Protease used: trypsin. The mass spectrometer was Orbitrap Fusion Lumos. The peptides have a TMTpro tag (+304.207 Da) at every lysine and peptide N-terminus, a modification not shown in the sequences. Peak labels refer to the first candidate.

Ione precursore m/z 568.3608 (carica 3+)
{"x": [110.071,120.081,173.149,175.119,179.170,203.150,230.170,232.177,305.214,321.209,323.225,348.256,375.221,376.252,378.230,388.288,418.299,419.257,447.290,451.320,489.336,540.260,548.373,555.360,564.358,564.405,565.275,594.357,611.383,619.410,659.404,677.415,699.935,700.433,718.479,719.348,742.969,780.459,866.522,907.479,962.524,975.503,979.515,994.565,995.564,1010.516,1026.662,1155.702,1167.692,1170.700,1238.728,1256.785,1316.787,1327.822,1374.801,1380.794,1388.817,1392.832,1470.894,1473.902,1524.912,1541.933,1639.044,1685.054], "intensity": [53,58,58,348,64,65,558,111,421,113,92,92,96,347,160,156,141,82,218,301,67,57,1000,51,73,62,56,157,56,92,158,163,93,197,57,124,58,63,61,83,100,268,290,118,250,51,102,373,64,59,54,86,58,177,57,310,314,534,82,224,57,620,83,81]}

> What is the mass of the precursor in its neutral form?
That works out to 1702.061 Da: (m/z − 1.00728) × 3.

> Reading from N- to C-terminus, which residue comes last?
Residue: lysine (K).

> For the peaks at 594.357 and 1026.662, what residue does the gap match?
Delta = 432.305; match: lysine (K) with a TMTpro tag (residue mass 432.302).

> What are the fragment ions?
120.081: imm F | 305.214: cleaved tag | 348.256: a1 | 376.252: b1 | 447.290: b2 | 451.320: y1 | 548.373: y2 | 555.360: y4^2 | 594.357: b3 | 659.404: y3-H2O | 677.415: y3 | 780.459: int(AFKE) | 1026.662: b4 | 1155.702: b5 | 1256.785: y5 | 1327.822: y6

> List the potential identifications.
AAFKEPK
Assignment confidence: almost certain, 99%
Other contenders: none